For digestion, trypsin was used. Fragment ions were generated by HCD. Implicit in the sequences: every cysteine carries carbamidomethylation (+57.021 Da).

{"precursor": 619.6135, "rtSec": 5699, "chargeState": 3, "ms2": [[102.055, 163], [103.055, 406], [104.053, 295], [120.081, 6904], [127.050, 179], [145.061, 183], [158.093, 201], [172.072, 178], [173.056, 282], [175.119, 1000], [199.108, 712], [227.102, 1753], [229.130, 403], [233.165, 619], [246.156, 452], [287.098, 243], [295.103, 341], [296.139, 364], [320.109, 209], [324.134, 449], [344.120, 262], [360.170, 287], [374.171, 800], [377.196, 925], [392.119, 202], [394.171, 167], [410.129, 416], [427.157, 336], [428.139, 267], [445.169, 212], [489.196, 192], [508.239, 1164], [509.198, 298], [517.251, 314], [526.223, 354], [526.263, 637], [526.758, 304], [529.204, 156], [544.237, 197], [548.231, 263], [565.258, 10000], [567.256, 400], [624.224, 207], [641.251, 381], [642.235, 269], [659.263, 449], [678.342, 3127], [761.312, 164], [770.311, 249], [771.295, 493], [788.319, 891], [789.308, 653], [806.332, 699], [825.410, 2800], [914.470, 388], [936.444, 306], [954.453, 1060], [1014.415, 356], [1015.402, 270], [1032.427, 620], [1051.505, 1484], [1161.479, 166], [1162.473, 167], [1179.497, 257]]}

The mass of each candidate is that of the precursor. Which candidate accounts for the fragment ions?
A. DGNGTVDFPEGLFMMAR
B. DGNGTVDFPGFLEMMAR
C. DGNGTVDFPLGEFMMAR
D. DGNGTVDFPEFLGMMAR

Best fit: D
Ion types: b and y; matched: 16 for A, 14 for B, 14 for C and 18 for D.

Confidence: 99%
Interpreted peaks:
mz,ion
102.055,imm. E
104.053,imm. M
120.081,imm. F
145.061,a(2)
158.093,y(1)-NH3
172.072,int(GN)
173.056,b(2)
175.119,y(1)
199.108,int(PE-CO)
227.102,int(PE)
229.130,y(2)-NH3
246.156,y(2)
287.098,b(3)
320.109,int(GMM)
344.120,b(4)
360.170,y(3)-NH3
374.171,int(FPE)
377.196,y(3)
427.157,b(5)-H2O
428.139,b(5)-NH3
445.169,b(5)
489.196,int(DFPE)
508.239,y(4)
517.251,y(9)-H2O 2+
526.223,b(6)-H2O
544.237,b(6)
548.231,y(5)-NH3
565.258,y(5)
641.251,b(7)-H2O
642.235,b(7)-NH3
659.263,b(7)
678.342,y(6)
788.319,b(8)-H2O
789.308,b(8)-NH3
806.332,b(8)
825.410,y(7)
936.444,y(8)-H2O
954.453,y(8)
1014.415,b(10)-H2O
1015.402,b(10)-NH3
1032.427,b(10)
1051.505,y(9)
1161.479,b(11)-H2O
1162.473,b(11)-NH3
1179.497,b(11)